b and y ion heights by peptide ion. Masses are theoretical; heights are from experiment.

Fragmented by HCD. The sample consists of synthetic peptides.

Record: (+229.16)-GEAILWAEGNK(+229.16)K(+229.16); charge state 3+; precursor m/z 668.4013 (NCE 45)
287.192 15 b1
367.270 1 y2++
376.276 24 y1
416.234 66 b2
424.292 1 y3++
452.803 7 y4++
487.271 100 b3
517.324 2 y5++
552.843 3 y6++
600.355 79 b4
645.882 3 y7++
702.424 2 y8++
713.440 46 b5
733.534 4 y2
899.519 8 b6
904.598 7 y4
970.556 5 b7
1033.641 4 y5
1099.599 3 b8
1104.678 7 y6
1270.663 1 b10
1290.757 3 y7
1403.841 1 y8

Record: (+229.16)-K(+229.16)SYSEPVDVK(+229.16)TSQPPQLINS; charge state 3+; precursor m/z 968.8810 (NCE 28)
220.093 9 y2
333.177 3 y3
446.261 2 y4
527.303 6 b5++
575.829 1 b6++
587.428 2 b1
625.363 2 b7++
671.372 3 y6
682.877 9 b8++
768.425 52 y7
837.523 1 b3
911.040 10 b10++
961.564 5 b11++
1005.080 9 b12++
1053.598 3 b5
1069.109 100 b13++
1117.635 2 b14++
1230.191 11 b16++
1286.733 9 b17++
1343.275 4 b18++
1364.746 1 b8

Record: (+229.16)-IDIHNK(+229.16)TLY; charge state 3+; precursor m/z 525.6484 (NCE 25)
182.081 1 y1
295.165 1 y2
343.254 1 b1
354.716 23 b4++
411.737 15 b5++
458.281 100 b2
502.790 12 y6++
559.332 83 y7++
571.365 18 b3
590.366 10 b6++
640.890 3 b7++
697.432 1 b8++
708.424 3 b4
753.471 7 y4
867.514 15 y5

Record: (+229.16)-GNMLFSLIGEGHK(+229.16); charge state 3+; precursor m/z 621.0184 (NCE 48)
257.171 13 y2++
285.682 4 y3++
287.192 8 b1
376.276 51 y1
401.235 67 b2
513.335 10 y2
532.275 100 b3
535.314 1 y8++
570.356 11 y3
645.359 68 b4
699.399 3 y4
756.420 10 y5
792.428 25 b5
869.504 3 y6
879.460 15 b6
992.544 1 b7

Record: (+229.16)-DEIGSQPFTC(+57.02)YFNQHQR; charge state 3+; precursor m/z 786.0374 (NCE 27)
175.119 15 y1
303.178 26 y2
345.197 6 b1
415.207 6 y6++
440.236 18 y3
474.240 15 b2
496.738 6 y7++
568.295 12 y4
576.754 6 y8++
587.324 21 b3
627.278 12 y9++
644.345 21 b4
682.338 21 y5
731.377 26 b5
749.338 24 y11++
829.406 24 y6
859.436 100 b6
992.470 15 y7
1103.557 9 b8
1152.500 12 y8
1253.548 12 y9
1400.616 3 y10
1497.669 3 y11

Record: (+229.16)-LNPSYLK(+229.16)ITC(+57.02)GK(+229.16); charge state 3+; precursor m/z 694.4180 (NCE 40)
297.168 1 y3++
343.254 81 b1
376.276 36 y1
433.297 32 y2
457.297 100 b2
554.350 6 b3
582.862 13 y6++
593.328 43 y3
637.897 38 b7++
639.404 13 y7++
641.382 21 b4
720.936 11 y8++
744.963 5 b9++
764.452 9 y9++
804.445 26 b5
807.460 54 y5
812.978 59 y10++
824.978 3 b10++
853.489 4 b11++
870.000 26 y11++
917.529 23 b6
1164.718 15 y6
1274.787 2 b7
1277.802 8 y7
1440.865 5 y8
1527.897 3 y9
1624.950 3 y10

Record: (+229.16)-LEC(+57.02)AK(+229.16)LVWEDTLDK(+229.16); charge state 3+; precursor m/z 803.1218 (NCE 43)
343.254 34 b1
376.276 100 y1
472.297 29 b2
491.303 30 y2
530.815 62 b5++
587.357 44 b6++
604.387 9 y3
632.328 20 b3
636.891 27 b7++
703.365 17 b4
705.434 30 y4
729.931 5 b8++
794.452 4 b9++
820.461 13 y5
851.966 14 b10++
902.489 9 b11++
949.504 11 y6
1060.623 8 b5
1135.583 13 y7
1173.707 3 b6
1234.652 5 y8
1272.775 4 b7
1347.736 3 y9

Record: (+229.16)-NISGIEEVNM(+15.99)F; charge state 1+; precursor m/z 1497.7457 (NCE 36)
344.213 76 b1
457.297 48 b2
544.329 43 b3
601.351 85 b4
714.435 54 b5
843.477 95 b6
972.520 100 b7
1071.588 24 b8
1185.631 22 b9

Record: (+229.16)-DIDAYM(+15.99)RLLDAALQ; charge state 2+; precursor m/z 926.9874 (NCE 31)
147.076 28 y1
260.160 22 y2
345.197 33 b1
458.281 11 b2
573.308 78 b3
644.345 11 b4
668.860 6 b9++
726.374 100 b10++
761.892 17 b11++
797.411 44 b12++
807.409 11 b5
853.953 61 b13++
899.531 6 y8
1280.667 11 y11

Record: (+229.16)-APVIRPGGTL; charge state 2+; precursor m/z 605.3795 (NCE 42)
132.102 6 y1
233.150 8 y2
290.171 2 y3
301.207 100 b1
383.760 19 b5++
398.260 7 b2
444.245 45 y5
455.279 1 y9++
489.308 2 b8++
497.328 54 b3
539.832 3 b9++
600.346 8 y6
610.413 23 b4
713.430 7 y7
812.499 5 y8
909.552 66 y9

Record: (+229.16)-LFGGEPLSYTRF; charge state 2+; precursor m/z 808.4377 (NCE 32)
166.086 3 y1
322.187 3 y2
343.254 60 b1
423.235 3 y3
490.323 25 b2
547.344 9 b3
586.298 6 y4
604.366 11 b4
673.330 6 y5
725.898 47 b11++
733.408 100 b5
786.414 19 y6
830.461 5 b6
883.467 79 y7
943.545 22 b7
1030.577 20 b8
1069.531 11 y9
1126.553 52 y10
1193.640 9 b9
1273.621 88 y11
1294.688 5 b10

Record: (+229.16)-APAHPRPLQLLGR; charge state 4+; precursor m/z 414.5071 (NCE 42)
175.119 29 y1
232.140 18 y2
287.175 2 b6+++
301.207 100 b1
303.682 6 b4++
345.224 27 y3
398.260 39 b2
398.756 2 y7++
430.259 4 b6++
458.309 16 y4
469.297 100 b3
476.806 4 y8++
525.333 43 y9++
535.327 6 b8++
586.367 8 y5
593.862 2 y10++
599.356 4 b9++
606.356 8 b4
699.451 4 y6
796.504 33 y7

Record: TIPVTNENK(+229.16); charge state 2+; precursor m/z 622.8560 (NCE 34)
215.139 10 b2
367.206 4 y4++
376.276 23 y1
417.730 8 y5++
467.264 3 y6++
490.319 30 y2
515.790 100 y7++
619.361 19 y3
733.404 26 y4
834.452 65 y5
933.520 7 y6
1030.573 20 y7